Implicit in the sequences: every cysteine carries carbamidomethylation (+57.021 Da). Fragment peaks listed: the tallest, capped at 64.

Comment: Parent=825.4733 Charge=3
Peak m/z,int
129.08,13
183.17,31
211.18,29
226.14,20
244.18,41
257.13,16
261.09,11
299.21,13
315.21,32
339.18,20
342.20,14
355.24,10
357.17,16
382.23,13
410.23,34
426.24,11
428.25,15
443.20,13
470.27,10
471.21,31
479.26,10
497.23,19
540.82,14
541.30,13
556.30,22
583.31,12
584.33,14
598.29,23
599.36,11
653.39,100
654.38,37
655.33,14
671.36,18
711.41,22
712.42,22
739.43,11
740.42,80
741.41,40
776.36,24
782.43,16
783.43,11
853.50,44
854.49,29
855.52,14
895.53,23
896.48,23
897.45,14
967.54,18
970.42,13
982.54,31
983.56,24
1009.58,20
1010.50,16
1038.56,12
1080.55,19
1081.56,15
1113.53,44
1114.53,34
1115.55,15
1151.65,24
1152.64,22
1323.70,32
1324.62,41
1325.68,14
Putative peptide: IKDQLLLANAAPLMELSPGAIAPK, confident, 98%
Mods: none
Precursor error: +0.1 ppm
Bond coverage: 16 of 23
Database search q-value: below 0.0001
Protein match: Proton-translocating NADH-quinone oxidoreductase, chain L (Tery_0660, Q118H5)
Protein's organism: Trichodesmium erythraeum
Observed mass: 2473.398 Da
Stretches of unproven order: I1-D3, Q4-L5, L7-A8, P12-L13, G19-A20, P23-K24
Annotated peaks: y1-18 at 129.08 | y2-18 at 226.14 | y2 at 244.18 | y3 at 315.21 | b3-18 at 339.18 | b3 at 357.17 | y4-18 at 410.23 | y4 at 428.25 | b10^2 at 540.82 | y6 at 556.30 | b5 at 598.29 | b5+i at 599.36 | y7 at 653.39 | y7+i at 654.38 | b6 at 711.41 | y8 at 740.42 | y8+i at 741.41 | y9 at 853.50 | y9+i at 854.49 | b8 at 895.53 | y10 at 982.54 | y10+i at 983.56 | b9 at 1009.58 | b9+i at 1010.50 | b10 or b21^2 at 1080.55 | y11 at 1113.53 | y11+i at 1114.53 | b11 at 1151.65 | b11+i at 1152.64 | y13 at 1323.70

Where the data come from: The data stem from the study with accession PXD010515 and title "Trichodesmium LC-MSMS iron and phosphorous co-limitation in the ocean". The sample under study is from Trichodesmium erythraeum IMS101. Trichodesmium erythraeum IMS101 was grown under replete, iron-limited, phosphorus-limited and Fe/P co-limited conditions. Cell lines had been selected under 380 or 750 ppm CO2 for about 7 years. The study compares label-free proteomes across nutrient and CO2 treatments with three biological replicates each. Peptides were generated by digestion with trypsin. Acquisition instrument: Orbitrap Fusion. Fragment masses are of low resolution, good to about 0.5 m/z.